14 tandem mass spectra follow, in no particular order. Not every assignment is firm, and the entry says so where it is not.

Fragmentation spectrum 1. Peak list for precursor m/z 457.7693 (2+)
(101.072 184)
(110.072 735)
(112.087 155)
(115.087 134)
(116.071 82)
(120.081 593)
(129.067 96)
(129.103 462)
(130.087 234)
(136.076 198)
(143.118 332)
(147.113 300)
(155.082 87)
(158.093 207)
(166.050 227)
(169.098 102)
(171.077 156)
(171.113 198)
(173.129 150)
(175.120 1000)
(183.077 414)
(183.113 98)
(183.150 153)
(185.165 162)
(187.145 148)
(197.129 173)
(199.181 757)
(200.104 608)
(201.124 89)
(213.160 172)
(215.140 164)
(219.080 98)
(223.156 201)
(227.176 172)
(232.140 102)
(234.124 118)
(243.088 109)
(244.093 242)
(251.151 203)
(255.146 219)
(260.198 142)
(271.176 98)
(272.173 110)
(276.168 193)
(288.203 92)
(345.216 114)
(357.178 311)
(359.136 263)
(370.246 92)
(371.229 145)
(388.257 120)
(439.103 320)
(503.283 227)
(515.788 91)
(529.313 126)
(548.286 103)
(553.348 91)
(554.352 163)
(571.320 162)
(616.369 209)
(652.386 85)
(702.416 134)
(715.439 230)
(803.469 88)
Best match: AQVLDQIK
Conf.: confident, 99%
Modified residues: none
Precursor mass error: +0.8 ppm
Intensity explained: 25%
From protein: SNARE docking complex subunit (NCU04252, Q1K7I9)
Neutral mass: 913.524 Da
Order not fixed by the main ion series: A1-Q2
Ions assigned:
101.07	imm. Q
129.10	y1-H2O+
130.09	y1-NH3+
147.11	y1+
183.08	b2-NH3+
200.10	b2+
260.20	y2+
271.18	a3+
370.25	y3-H2O+
371.23	y3-NH3+
388.26	y3+
503.28	y4+
616.37	y5+
715.44	y6+

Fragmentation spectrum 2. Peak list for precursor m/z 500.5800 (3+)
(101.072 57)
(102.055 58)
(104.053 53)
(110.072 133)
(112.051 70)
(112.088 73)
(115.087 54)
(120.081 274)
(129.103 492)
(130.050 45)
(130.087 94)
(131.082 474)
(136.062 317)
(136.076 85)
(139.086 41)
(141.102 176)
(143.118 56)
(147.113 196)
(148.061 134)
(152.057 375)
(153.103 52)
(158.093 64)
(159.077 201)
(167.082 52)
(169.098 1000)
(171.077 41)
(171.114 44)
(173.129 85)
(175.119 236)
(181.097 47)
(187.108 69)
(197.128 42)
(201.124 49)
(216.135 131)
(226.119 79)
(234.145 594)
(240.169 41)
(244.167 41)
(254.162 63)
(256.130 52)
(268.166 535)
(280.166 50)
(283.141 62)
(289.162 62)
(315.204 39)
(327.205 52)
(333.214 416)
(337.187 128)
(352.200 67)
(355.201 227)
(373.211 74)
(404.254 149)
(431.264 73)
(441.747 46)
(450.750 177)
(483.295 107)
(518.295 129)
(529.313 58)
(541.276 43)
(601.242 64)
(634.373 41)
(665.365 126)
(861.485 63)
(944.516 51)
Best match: SAGNKT(+79.97)PVFSGGGIK
Conf.: confident, 98%
Modified residues: phosphorylation on T6
Precursor mass error: +0.0 ppm
Intensity explained: 26%
From protein: Uncharacterized protein (NCU08632, Q7SFI9)
Neutral mass: 1498.718 Da
Order not fixed by the main ion series: S1-A2, G3-T6, P7-V8, G11-I14
Ions assigned:
120.08	imm. F
129.10	y1-H2O+
130.09	y1-NH3+
131.08	a2+
147.11	y1+
159.08	b2+
216.14	y5++
431.26	y5+
518.30	y6+
541.28	b6-H3PO4+
665.37	y7+
861.49	y9+
944.52	y10-H3PO4+

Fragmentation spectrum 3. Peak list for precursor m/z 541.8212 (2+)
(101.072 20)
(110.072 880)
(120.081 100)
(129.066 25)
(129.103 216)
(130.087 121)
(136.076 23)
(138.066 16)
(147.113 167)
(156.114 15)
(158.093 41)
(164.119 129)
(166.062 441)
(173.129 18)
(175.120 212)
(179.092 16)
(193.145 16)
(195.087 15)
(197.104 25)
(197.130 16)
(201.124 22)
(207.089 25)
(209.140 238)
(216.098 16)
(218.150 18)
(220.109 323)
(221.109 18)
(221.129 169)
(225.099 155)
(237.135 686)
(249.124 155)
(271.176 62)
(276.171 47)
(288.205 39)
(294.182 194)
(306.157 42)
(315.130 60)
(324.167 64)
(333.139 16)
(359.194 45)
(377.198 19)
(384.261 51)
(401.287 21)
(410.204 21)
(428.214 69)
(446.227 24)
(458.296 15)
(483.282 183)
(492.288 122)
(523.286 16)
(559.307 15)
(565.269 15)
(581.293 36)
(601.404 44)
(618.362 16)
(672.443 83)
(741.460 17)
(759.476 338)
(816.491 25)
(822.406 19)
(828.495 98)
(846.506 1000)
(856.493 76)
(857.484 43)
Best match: VHSSASIILR
Conf.: confident, 99%
Modified residues: none
Precursor mass error: +3.2 ppm
Intensity explained: 62%
From protein: T-complex protein 1 subunit alpha (NCU04448, Q7RWB8)
Neutral mass: 1081.628 Da
Order not fixed by the main ion series: S6-I7
Ions assigned:
110.07	imm. H
158.09	y1-NH3+
173.13	int(SI-CO)
175.12	y1+
197.10	int(HS-CO)
201.12	int(SI)
207.09	int(HS-H2O)
209.14	a2+
225.10	int(HS)
237.14	b2+
271.18	y2-NH3+
288.21	y2+
306.16	b3-H2O+
324.17	b3+
333.14	int(SSAS)
359.19	int(SASI)
384.26	y3-NH3+
401.29	y3+
483.28	y9-H2O++
492.29	y9++
601.40	y5+
672.44	y6+
741.46	y7-H2O+
759.48	y7+
828.50	y8-H2O+
846.51	y8+

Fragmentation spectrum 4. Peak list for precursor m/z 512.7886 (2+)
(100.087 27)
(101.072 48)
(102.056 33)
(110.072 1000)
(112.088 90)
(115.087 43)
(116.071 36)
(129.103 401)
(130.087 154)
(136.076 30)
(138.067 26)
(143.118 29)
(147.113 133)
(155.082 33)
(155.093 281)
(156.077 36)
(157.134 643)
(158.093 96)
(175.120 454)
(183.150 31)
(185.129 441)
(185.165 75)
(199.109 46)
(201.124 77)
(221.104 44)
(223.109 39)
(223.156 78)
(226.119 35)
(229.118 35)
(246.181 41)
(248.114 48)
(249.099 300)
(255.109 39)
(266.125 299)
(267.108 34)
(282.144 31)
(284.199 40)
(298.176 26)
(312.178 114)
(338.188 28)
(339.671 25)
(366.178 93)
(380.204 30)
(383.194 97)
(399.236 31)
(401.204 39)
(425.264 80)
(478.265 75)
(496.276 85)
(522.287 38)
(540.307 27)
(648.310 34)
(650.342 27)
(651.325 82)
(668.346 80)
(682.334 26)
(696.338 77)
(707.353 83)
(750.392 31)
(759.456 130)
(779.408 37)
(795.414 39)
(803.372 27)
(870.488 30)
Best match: HQPTTTLVK
Conf.: fairly confident, 85%
Modified residues: none
Precursor mass error: -8.4 ppm
Intensity explained: 40%
From protein: Nucleolar protein 4 (NCU06217, Q7SBA6)
Neutral mass: 1023.563 Da
Order not fixed by the main ion series: H1-Q2, P3-L7
Ions assigned:
101.07	imm. Q
110.07	imm. H
129.10	y1-H2O+
130.09	y1-NH3+
147.11	y1+
246.18	y2+
248.11	b2-H2O+
249.10	b2-NH3+
266.13	b2+
401.20	int(PTTT)
648.31	b6-H2O+
759.46	y7+
779.41	b7+
870.49	y8-NH3+

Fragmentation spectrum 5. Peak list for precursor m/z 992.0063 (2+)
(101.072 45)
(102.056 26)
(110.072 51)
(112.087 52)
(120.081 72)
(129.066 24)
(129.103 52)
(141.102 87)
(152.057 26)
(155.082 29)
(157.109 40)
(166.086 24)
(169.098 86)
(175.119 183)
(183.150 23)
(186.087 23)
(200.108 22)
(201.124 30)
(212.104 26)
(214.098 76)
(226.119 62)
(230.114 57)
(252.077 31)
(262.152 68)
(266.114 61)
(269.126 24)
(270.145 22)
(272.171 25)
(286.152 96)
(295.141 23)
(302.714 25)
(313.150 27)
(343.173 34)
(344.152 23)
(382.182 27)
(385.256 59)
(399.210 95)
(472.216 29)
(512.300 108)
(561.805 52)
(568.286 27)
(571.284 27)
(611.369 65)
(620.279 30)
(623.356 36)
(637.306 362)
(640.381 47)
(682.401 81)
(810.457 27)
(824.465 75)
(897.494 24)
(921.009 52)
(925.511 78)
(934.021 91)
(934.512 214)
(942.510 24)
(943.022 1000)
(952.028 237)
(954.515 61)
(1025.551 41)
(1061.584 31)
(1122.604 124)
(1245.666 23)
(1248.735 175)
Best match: REGPQS(+79.97)PLLTPSPGPLTR
Conf.: fairly confident, 90%
Modified residues: phosphorylation on S6
Precursor mass error: -0.3 ppm
Intensity explained: 50%
From protein: UDP-glucose 6-dehydrogenase (NCU08228, Q7S3L5)
Neutral mass: 1981.998 Da
Order not fixed by the main ion series: R1-E2, P4-Q5, P7-L9, P11-S12, P13-T17
Ions assigned:
101.07	imm. Q
102.06	imm. E
112.09	imm. R-NH3
155.08	int(GP)
157.11	y1-H2O+
175.12	y1+
226.12	int(PQ)
269.13	b2-NH3+
286.15	b2+
343.17	b3+
568.29	b5+
623.36	y6-NH3+
637.31	b6-H3PO4+
640.38	y6+
824.47	y8+
925.51	y9+
943.02	precursor-H3PO4++
1061.58	b10-H3PO4+
1245.67	b12-H3PO4+
1248.74	y12+

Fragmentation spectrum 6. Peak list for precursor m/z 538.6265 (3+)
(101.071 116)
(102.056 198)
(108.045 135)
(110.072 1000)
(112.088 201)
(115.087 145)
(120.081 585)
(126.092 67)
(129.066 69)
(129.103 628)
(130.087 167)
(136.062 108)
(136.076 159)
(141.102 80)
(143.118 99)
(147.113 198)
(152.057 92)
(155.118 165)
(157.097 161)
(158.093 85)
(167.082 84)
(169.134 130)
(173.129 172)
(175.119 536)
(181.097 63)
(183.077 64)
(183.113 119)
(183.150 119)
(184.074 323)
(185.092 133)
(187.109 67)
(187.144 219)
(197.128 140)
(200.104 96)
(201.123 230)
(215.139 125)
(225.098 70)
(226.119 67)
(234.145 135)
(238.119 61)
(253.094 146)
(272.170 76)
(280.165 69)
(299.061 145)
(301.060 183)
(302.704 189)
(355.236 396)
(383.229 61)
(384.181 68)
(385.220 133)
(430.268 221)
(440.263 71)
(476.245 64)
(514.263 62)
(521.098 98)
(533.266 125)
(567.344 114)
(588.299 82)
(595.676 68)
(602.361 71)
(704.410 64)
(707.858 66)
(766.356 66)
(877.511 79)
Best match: SLS(+79.97)LPSLGIHVPVSK
Conf.: leaning, 65%
Also possible: S(+79.97)LSLPSLGIHVPVSK (doubtful, 20%); SLSLPS(+79.97)LGIHVPVSK (doubtful, 5%)
From protein: GDS1 winged helix domain-containing protein (NCU04765, Q7S688)
Neutral mass: 1612.858 Da
Ions assigned for the leading candidate:
110.07	imm. H
129.10	y1-H2O+
130.09	y1-NH3+
147.11	y1+
173.13	a2+
183.11	b2-H2O+
201.12	b2+
234.15	y2+
383.23	b4-H3PO4+
430.27	y4+
567.34	y11++

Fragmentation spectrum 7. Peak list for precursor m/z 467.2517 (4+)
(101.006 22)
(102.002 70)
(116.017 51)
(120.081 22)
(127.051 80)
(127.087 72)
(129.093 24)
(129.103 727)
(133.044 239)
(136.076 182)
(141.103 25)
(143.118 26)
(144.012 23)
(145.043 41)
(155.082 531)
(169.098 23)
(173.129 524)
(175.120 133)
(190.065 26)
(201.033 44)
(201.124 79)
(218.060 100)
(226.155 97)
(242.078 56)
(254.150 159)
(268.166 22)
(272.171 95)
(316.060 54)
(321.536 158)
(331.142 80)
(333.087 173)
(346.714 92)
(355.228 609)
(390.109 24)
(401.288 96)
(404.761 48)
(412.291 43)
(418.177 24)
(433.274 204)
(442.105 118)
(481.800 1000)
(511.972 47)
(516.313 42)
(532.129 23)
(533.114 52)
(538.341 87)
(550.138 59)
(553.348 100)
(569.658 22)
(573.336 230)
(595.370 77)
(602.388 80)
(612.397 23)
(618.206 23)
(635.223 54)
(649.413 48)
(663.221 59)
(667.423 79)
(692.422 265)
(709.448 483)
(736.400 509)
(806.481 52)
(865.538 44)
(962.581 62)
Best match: C(+57.02)GDC(+57.02)GIKLPGVPALRPR
Conf.: confident, 99%
Modified residues: carbamidomethylation on C1 and carbamidomethylation on C4
Precursor mass error: +0.7 ppm
Intensity explained: 59%
From protein: 60S ribosomal protein L34 (NCU07857, Q7RVY8)
Neutral mass: 1864.978 Da
Order not fixed by the main ion series: C1-G2, C4-G5, A13-R15
Ions assigned:
127.09	int(PG-CO)
133.04	a1+
141.10	int(PA-CO)
155.08	int(PG)
169.10	int(PA)
175.12	y1+
190.07	a2+
218.06	b2+
254.15	int(PGV)
268.17	int(LPG)
272.17	y2+
321.54	y9+++
331.14	int(C(+57.02)GI)
333.09	b3+
346.71	y6-NH3++
355.23	y6++
390.11	int(GDC(+57.02)G)
404.76	y7++
412.29	int(GIKL)
433.27	y8++
481.80	y9++
511.97	y14+++
532.13	b5-H2O+
538.34	y10++
550.14	b5+
595.37	y5-NH3+
602.39	y11++
612.40	y5+
663.22	b6+
692.42	y6-NH3+
709.45	y6+
865.54	y8+
962.58	y9+

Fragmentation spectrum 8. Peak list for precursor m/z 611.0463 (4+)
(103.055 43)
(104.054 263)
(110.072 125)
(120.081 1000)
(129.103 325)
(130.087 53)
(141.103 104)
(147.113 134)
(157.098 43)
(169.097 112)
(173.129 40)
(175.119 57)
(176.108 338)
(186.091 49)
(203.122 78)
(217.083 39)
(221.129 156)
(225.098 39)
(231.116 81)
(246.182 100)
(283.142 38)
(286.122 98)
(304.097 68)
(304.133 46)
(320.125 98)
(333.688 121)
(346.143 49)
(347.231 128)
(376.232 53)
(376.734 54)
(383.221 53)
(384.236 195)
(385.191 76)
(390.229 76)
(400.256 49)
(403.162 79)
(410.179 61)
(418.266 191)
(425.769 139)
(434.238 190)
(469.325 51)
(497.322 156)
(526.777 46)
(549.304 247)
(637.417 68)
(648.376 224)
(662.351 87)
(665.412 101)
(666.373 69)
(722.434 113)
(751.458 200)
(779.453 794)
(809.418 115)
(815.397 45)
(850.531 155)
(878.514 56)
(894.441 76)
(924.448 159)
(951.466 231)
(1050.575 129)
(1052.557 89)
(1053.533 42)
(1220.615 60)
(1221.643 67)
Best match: FTDGFMIHSGQPAKDFIDSATR
Conf.: fairly confident, 90%
Modified residues: none
Precursor mass error: +3.3 ppm
Intensity explained: 33%
From protein: 40S ribosomal protein S3 (crp-10, Q7RV52)
Neutral mass: 2440.156 Da
Order not fixed by the main ion series: F1-I7, H8-Q11, P12-A13, I17-D18, S19-T21
Ions assigned:
104.05	imm. M
110.07	imm. H
120.08	imm. F
175.12	y1+
221.13	a2+
231.12	b2-H2O+
283.14	int(GQP)
320.13	int(DGF)
346.14	b3-H2O+
403.16	b4-H2O+
410.18	int(HSGQ)
434.24	y4+
526.78	y9++
662.35	y6+
809.42	y7+
815.40	y15++
924.45	y8+
1052.56	y9+
1220.62	y11+

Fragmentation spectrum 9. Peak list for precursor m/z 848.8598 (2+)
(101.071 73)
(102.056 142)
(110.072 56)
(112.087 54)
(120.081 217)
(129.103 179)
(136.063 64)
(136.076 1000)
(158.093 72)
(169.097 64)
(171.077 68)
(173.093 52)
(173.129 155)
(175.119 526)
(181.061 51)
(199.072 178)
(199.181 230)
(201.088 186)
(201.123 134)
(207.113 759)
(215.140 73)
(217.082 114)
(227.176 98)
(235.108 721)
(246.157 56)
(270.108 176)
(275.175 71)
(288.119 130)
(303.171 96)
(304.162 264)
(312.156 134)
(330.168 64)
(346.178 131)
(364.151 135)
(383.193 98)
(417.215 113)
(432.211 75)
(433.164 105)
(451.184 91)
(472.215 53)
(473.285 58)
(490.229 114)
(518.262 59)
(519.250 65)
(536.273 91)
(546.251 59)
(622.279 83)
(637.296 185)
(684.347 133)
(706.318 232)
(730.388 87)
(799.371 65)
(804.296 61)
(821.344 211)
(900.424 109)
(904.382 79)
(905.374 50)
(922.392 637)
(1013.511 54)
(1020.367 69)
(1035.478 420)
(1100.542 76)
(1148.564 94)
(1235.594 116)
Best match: YAESLITDS(+79.97)FGEER
Conf.: confident, 99%
Modified residues: phosphorylation on S9
Precursor mass error: +1.3 ppm
Intensity explained: 77%
From protein: Protein phosphatase 2c (NCU03495, Q1K4P5)
Neutral mass: 1695.705 Da
Order not fixed by the main ion series: Y1-A2, T7-D8, G11-E12
Ions assigned:
102.06	imm. E
112.09	imm. R-NH3
120.08	imm. F
136.08	imm. Y
158.09	y1-NH3+
173.09	int(AE-CO)
173.13	int(SL-CO)
175.12	y1+
199.07	int(ES-H2O)
199.18	int(LI-CO)
201.09	int(AE)
201.12	int(SL)
207.11	a2+
215.14	int(IT)
217.08	int(ES)
227.18	int(LI)
235.11	b2+
270.11	int(AES-H2O)
288.12	int(AES)
304.16	y2+
312.16	int(ESL-H2O)
330.17	int(ESL)
364.15	b3+
451.18	b4+
472.22	y4-H2O+
490.23	y4+
546.25	b5-H2O+
637.30	y5+
706.32	y6-H3PO4+
804.30	y6+
821.34	y7-H3PO4+
922.39	y8-H3PO4+
1020.37	y8+
1035.48	y9-H3PO4+
1148.56	y10-H3PO4+
1235.59	y11-H3PO4+

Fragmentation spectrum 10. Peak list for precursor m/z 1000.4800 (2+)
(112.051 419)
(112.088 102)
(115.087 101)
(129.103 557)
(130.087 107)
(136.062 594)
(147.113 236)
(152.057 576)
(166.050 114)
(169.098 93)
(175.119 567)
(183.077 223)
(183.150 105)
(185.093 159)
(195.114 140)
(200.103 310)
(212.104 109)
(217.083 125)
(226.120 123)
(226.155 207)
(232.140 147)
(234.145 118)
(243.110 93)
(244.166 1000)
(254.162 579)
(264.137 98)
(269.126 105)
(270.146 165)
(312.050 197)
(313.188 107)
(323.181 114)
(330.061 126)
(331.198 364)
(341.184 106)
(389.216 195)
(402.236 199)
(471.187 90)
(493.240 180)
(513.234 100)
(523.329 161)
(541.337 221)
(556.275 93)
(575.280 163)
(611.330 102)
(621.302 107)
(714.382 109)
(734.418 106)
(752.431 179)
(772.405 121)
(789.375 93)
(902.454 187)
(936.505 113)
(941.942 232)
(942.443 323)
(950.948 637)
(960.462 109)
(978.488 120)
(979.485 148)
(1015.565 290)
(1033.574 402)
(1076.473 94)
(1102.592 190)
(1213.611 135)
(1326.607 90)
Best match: LSSANGAAQS(+79.97)PPSPNPISPK
Conf.: fairly confident, 90%
Modified residues: phosphorylation on S10
Precursor mass error: +2.1 ppm
Intensity explained: 38%
From protein: Cell wall biogenesis protein Mhp1 (NCU04329, Q1K712)
Neutral mass: 1998.945 Da
Order not fixed by the main ion series: L1-S10, P11-S13, P14-N15, P16-I17
Ions assigned:
129.10	y1-H2O+
130.09	y1-NH3+
147.11	y1+
200.10	int(GAA)
226.16	y2-H2O+
243.11	int(ANG)
244.17	y2+
270.15	b3-H2O+
313.19	y3-H2O+
331.20	y3+
341.18	b4-H2O+
493.24	int(PPSPN)
513.23	b6-NH3+
523.33	y5-H2O+
541.34	y5+
734.42	y7-H2O+
752.43	y7+
772.41	y16-H3PO4++
1015.57	y10-H2O+
1033.57	y10+
1102.59	y11-H3PO4+

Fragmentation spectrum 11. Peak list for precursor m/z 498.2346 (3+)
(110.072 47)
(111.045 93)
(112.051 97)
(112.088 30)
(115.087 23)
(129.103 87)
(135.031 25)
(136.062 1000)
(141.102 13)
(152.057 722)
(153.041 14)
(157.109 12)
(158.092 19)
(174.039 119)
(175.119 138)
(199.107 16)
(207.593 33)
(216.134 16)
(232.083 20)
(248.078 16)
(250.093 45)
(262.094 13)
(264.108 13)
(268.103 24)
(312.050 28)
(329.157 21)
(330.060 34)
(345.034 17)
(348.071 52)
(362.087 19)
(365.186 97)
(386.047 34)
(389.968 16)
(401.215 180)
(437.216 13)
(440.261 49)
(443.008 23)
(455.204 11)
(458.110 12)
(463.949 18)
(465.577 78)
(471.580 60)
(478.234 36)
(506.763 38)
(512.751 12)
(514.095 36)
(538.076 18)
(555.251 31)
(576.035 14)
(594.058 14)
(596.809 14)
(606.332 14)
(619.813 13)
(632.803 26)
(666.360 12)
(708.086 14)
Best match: LTRS(+79.97)PEGRDPER
Conf.: fairly confident, 85%
Modified residues: phosphorylation on S4
Precursor mass error: -0.8 ppm
Intensity explained: 18%
From protein: Triacylglycerol lipase (NCU06693, Q1K744)
Neutral mass: 1491.682 Da
Order not fixed by the main ion series: L1-S4, P5-E6, G7-D9, P10-E11
Ions assigned:
112.09	imm. R-NH3
157.11	y1-H2O+
158.09	y1-NH3+
175.12	y1+
365.19	y6++
401.22	y3+
440.26	b4-H3PO4+
465.58	precursor-H3PO4+++
478.23	y8++
512.75	y9-H3PO4++
666.36	b6-H3PO4+

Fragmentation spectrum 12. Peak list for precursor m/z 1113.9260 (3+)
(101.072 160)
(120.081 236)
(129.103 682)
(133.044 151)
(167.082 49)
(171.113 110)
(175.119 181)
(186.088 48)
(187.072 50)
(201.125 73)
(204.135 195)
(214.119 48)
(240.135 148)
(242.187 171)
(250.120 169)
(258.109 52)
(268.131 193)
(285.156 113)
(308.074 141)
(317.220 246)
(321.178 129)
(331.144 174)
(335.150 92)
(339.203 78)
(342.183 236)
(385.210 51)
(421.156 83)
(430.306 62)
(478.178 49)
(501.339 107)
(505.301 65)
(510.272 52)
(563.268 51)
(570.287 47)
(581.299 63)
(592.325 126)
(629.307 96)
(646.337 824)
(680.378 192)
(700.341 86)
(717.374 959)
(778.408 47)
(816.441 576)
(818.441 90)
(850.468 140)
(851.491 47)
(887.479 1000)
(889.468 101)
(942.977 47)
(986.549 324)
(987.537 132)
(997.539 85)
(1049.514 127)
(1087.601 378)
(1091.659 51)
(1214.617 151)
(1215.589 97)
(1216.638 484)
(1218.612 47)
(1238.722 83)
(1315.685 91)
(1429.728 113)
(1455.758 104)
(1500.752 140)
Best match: LKPPFPAAVGLFGC(+57.02)PSTVANVETVAVAPTIC(+57.02)R
Conf.: fairly confident, 90%
Modified residues: carbamidomethylation on C14 and carbamidomethylation on C31
Precursor mass error: +1.3 ppm
Intensity explained: 59%
From protein: NADH-ubiquinone oxidoreductase 51 kDa subunit, mitochondrial (nuo-51, P24917)
Neutral mass: 3338.756 Da
Order not fixed by the main ion series: L1-K2, P3-L11, G13-V21, P28-I30
Ions assigned:
120.08	imm. F
133.04	imm. C(cam)
171.11	int(AV)
175.12	y1+
186.09	int(AN)
201.13	int(TV)
214.12	int(NV)
240.14	int(PAA)
242.19	b2+
285.16	int(VAN)
335.15	y2+
339.20	int(PAAV)
342.18	int(PPF)
385.21	int(PSTV)
510.27	int(PPFPA)
570.29	int(PSTVAN)
629.31	y5-NH3+
646.34	y5+
700.34	y6-NH3+
717.37	y6+
816.44	y7+
887.48	y8+
986.55	y9+
1087.60	y10+
1091.66	b11+
1216.64	y11+
1238.72	b12+

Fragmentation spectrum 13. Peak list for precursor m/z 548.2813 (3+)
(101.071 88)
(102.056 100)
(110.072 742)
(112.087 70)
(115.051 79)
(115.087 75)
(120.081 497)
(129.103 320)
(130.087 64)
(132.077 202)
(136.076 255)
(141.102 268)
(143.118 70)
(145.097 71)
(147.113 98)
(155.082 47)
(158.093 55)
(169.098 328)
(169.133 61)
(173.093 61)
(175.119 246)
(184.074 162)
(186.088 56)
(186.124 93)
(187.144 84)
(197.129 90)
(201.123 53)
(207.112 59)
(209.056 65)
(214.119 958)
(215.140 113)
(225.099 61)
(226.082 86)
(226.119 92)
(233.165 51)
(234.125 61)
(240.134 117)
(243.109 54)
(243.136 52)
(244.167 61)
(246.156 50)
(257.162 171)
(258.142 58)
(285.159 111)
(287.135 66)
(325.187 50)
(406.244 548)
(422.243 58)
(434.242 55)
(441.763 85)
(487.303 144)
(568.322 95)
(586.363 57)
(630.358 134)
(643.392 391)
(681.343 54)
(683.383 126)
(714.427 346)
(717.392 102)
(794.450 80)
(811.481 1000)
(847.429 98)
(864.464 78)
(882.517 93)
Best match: ELAYTLENSSLFQK
Conf.: tentative, 60%
Neutral mass: 1641.822 Da
Ions assigned:
101.07	imm. Q
102.06	a1+
120.08	imm. F
129.10	y1-H2O+
130.09	y1-NH3+
136.08	imm. Y
147.11	y1+
215.14	a2+
243.14	b2+
257.16	y2-H2O+
258.14	y2-NH3+
422.24	y3+

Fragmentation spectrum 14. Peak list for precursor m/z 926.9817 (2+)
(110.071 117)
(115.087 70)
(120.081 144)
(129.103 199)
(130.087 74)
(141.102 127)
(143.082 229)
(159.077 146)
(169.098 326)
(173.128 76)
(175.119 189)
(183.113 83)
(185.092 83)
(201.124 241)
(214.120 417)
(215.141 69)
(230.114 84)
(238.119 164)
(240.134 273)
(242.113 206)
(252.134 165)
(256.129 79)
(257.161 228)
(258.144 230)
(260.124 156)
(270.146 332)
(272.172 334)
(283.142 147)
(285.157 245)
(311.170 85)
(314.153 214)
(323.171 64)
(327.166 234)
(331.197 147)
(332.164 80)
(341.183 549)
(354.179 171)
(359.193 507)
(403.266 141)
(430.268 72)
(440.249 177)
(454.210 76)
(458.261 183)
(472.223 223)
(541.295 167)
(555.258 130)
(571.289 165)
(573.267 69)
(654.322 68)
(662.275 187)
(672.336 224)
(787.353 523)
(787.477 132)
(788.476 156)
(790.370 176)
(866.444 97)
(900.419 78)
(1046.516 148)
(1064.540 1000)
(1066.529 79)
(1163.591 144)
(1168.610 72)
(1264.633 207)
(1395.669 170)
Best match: VTSAVMTVPTNFSDKQK
Conf.: confident, 99%
Modified residues: none
Precursor mass error: +4.7 ppm
Intensity explained: 54%
From protein: Chaperone dnaK (NCU00692, Q7SHW2)
Neutral mass: 1851.949 Da
Order not fixed by the main ion series: V1-T2, S3-A4, P9-T10, N11-D14, K15-K17
Ions assigned:
120.08	imm. F
129.10	y1-H2O+
130.09	y1-NH3+
159.08	int(SA)
173.13	a2+
183.11	b2-H2O+
201.12	b2+
242.11	int(TSA-H2O)
257.16	y2-H2O+
258.14	y2-NH3+
260.12	int(TSA)
270.15	b3-H2O+
314.15	int(VMT-H2O)
331.20	a4+
332.16	int(VMT)
341.18	b4-H2O+
359.19	b4+
403.27	y3+
430.27	a5+
440.25	b5-H2O+
458.26	b5+
571.29	b6-H2O+
662.28	int(PTNFSD)
672.34	b7-H2O+
866.44	y7+
1046.52	y9-H2O+
1064.54	y9+
1163.59	y10+
1264.63	y11+
1395.67	y12+

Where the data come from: Taxon: Neurospora crassa. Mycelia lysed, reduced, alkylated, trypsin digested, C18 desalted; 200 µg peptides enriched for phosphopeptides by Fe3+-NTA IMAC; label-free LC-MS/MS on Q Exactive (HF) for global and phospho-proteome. Protease: trypsin.